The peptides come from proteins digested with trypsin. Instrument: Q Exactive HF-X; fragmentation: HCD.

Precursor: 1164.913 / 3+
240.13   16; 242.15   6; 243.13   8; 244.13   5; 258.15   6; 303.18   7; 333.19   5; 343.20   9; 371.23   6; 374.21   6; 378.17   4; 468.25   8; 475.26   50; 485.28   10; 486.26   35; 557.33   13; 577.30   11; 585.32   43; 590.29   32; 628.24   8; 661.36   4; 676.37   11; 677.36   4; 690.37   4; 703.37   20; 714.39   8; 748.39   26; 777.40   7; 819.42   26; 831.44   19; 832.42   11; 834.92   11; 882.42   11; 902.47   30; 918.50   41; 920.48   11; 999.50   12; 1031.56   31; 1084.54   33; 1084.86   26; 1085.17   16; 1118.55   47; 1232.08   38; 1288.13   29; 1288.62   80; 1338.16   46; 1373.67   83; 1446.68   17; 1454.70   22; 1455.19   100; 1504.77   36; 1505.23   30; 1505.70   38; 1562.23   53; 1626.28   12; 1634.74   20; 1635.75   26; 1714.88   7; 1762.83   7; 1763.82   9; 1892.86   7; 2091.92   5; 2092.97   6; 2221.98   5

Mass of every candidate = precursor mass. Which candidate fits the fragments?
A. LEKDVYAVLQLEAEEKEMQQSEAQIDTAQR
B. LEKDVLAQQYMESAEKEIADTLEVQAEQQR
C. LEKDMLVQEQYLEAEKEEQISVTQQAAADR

Answer A: LEKDVYAVLQLEAEEKEMQQSEAQIDTAQR. Series b and y, matched ions: 20 for A, 6 for B and 3 for C.

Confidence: 99%
Matched peaks: {"1288.62": "y22++ isotope", "475.26": "y4", "1118.55": "y10", "585.32": "b5", "918.50": "b8", "1505.70": "y13", "486.26": "b4", "590.29": "y5", "902.47": "y8", "1288.13": "y22++", "748.39": "b6", "1635.75": "y14 isotope", "819.42": "b7", "1454.70": "y25++", "1634.74": "y14", "703.37": "y6", "831.44": "y7", "343.20": "int. KDV", "1763.82": "y15 isotope", "243.13": "b2", "468.25": "b4-H2O", "303.18": "y2", "1762.83": "y15", "371.23": "b3", "374.21": "y3", "378.17": "int. DVY"}